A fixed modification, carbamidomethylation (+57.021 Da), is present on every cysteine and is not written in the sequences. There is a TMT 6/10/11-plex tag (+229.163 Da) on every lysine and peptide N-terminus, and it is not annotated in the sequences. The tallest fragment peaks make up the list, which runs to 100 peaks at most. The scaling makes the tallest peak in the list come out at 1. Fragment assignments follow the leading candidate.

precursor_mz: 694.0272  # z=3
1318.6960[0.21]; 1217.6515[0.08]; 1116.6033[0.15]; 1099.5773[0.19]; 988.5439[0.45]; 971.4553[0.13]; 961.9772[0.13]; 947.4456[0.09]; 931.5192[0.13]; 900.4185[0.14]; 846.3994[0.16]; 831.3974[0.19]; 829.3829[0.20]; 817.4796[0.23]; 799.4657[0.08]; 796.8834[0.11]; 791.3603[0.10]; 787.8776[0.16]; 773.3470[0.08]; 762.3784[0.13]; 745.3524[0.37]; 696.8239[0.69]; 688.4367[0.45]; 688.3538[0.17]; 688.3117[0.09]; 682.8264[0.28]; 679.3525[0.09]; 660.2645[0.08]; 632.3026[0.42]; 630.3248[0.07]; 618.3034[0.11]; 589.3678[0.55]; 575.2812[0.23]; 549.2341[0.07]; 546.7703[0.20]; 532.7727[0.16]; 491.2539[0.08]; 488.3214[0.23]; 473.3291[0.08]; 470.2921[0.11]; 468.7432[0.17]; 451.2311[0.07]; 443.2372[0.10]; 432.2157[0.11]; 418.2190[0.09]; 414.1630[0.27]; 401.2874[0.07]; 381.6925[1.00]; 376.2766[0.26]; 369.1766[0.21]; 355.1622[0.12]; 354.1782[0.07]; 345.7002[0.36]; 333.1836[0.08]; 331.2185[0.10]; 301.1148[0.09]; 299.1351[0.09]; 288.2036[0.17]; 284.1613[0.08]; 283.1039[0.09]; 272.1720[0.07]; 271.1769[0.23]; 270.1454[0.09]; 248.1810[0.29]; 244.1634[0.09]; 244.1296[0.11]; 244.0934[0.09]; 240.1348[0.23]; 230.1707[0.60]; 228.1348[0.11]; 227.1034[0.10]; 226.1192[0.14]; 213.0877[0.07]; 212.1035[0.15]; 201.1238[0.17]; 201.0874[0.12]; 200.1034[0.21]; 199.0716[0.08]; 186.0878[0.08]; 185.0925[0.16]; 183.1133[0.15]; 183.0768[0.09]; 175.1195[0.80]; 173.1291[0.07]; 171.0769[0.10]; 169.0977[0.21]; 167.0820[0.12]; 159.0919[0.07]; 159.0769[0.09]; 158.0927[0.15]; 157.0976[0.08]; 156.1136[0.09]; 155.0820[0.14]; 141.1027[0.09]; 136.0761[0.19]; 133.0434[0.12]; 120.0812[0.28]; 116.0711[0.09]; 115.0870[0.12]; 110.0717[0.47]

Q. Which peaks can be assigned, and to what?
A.
175.12	y1
288.20	y2
401.29	y3
488.32	y4
589.37	y5
688.44	y6
817.48	y7
931.52	y8
988.54	y9
1116.60	y10
1217.65	y11
1318.70	y12
331.22	b1
244.16	b2^2
762.38	b4
381.69	b4^2
432.22	b5^2
546.77	b7^2
575.28	b8^2
632.30	b9^2
696.82	b10^2
796.88	b12^2
158.09	y1-17
271.18	y2-17
799.47	y7-18
1099.58	y10-17
470.29	b2-17
630.32	b3-17
745.35	b4-17
846.40	b5-17
947.45	b6-17
688.31	b10-17^2
787.88	b12-18^2
831.40	b13-18^2
688.35	parent-17^3
173.13	int. VT-28
183.11	int. VT-18
186.09	int. QG
201.12	int. VT
244.09	int. NE
283.10	int. GNE-18
301.11	int. GNE
133.04	imm C(cam)
230.17	tag ion

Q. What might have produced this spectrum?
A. TRCN[Deamidated]TTQGNEVTSILR (0.99)

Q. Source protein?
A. Alkaline phosphatase, tissue-nonspecific isozyme (Alpl, P09242), residues 137 to 152.

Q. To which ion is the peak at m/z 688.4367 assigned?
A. m/z 688.4367 is identified as y6, representing the last 6 residues (VTSILR), charge 1+.

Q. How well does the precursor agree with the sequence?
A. Since the calculated m/z is 694.0267, the error works out to +0.8 ppm.